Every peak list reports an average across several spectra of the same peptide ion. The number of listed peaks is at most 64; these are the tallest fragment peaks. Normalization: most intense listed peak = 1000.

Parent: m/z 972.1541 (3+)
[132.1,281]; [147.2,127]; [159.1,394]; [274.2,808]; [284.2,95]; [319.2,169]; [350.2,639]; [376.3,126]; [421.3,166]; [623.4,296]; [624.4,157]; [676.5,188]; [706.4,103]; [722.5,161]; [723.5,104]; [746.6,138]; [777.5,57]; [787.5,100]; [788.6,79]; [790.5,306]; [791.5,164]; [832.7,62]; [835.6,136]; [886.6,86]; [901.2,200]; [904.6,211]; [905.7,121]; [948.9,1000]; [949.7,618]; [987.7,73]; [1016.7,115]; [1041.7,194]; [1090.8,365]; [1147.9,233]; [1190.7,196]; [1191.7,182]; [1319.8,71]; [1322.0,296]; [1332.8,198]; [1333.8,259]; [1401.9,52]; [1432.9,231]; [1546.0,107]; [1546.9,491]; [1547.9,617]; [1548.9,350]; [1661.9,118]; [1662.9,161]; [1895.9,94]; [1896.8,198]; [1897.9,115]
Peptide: IC(+57.02)WYLVLAPHDPMQSSLLNATLEDK
Confidence: firm
Mods: carbamidomethylation on C2
Formula: C131H204N32O39S2
Matched intensity: 41%
Backbone bonds with an ion: 11 of 24
Order taken from the database: I1-C2, W3-Y4, L5-V6, L7-A8, P9-H10, P12-Q14, A20-D24
Fragment matches: 147.2 [y1], 159.1 [imm. W], 274.2 [b2], 623.4 [b4], 624.4 [b4+i], 676.5 [y6], 790.5 [y7], 791.5 [y7+i], 835.6 [b6], 886.6 [y8-NH3], 948.9 [y17^2], 1016.7 [y9], 1190.7 [y11], 1191.7 [y11+i], 1546.9 [y14], 1661.9 [y15], 1895.9 [y17]

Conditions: The sample under study is from Zea mays. Which fragmentation method? HCD. Fragment m/z values are accurate only to about 0.5.